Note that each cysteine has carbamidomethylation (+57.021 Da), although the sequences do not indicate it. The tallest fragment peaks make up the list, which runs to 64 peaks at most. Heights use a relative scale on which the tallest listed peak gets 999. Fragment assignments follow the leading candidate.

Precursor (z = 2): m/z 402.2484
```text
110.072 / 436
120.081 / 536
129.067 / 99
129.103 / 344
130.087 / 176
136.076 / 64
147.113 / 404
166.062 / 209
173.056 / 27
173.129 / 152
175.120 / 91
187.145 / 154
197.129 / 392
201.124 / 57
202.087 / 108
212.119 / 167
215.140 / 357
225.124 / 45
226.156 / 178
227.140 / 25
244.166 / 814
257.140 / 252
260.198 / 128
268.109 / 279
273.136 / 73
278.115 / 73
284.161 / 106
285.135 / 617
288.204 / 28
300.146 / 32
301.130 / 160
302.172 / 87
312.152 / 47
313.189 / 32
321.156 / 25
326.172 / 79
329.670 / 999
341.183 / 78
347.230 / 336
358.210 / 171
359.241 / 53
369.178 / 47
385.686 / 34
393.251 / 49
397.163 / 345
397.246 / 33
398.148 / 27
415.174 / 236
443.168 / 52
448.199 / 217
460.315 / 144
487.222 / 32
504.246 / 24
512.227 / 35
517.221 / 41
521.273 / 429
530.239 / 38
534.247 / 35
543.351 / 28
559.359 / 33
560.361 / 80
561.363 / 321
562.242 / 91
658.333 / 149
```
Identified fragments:
129.10  y_1-H2O+
130.09  y_1-NH3+
147.11  y_1+
215.14  a_2+
225.12  b_2-H2O+
260.20  y_2+
326.17  b_3-H2O+
460.32  y_4+
543.35  y_5-H2O+
561.36  y_5+
Putative IDs: {"ELTSLLK": "45%", "EITLSLK": "20%"}
Neutral mass: 802.482 Da

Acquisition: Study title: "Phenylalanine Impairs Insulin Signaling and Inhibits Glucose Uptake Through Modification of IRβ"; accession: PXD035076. Sampled organism(s): Homo sapiens. FLAG-tagged insulin receptor expressed in HepG2 cells, anti-FLAG magnetic bead pulldown, on-bead trypsin digestion; data-dependent LC-MS/MS on Orbitrap Fusion Lumos with HCD, compared against synthetic standard peptides. The proteins underwent trypsin digestion. Instrument used: Orbitrap Fusion Lumos. Fragmentation used: HCD.